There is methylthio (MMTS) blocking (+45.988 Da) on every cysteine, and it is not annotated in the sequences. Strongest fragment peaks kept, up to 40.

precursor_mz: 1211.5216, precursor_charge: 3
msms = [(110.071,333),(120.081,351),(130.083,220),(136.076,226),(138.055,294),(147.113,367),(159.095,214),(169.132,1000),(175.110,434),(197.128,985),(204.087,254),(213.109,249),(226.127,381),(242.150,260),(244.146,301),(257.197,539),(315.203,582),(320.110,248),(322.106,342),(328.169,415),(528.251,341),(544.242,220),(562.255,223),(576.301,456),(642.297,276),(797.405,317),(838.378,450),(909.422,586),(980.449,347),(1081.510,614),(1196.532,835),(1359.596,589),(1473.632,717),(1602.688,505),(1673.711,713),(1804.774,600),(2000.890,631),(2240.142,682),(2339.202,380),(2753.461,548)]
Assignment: TMDGGYVYTAGKCGLVPVMAENYDAAACLSSSPAK
Estimated confidence: 60%
Ions assigned:
imm Y: 136.076
y1: 147.113
y3: 315.203
y6: 576.301
y8: 838.378
y9: 909.422
y10: 980.449

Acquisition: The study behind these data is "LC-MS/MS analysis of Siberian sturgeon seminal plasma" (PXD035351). Origin (species): Acipenser baerii. Proteomic characterisation of seminal plasma from mature male Siberian sturgeon after hormone-induced spermiation, combining gel-free LC-MS/MS with 2DE and blue native/SDS-PAGE. There are no experimental groups; six males were sampled and each sample was acquired over several MS1 scan ranges. Experimental condition: material: seminal plasma; treatment: LH-RH injection. Digestion enzyme: trypsin. Instrument used: Orbitrap Exploris 480.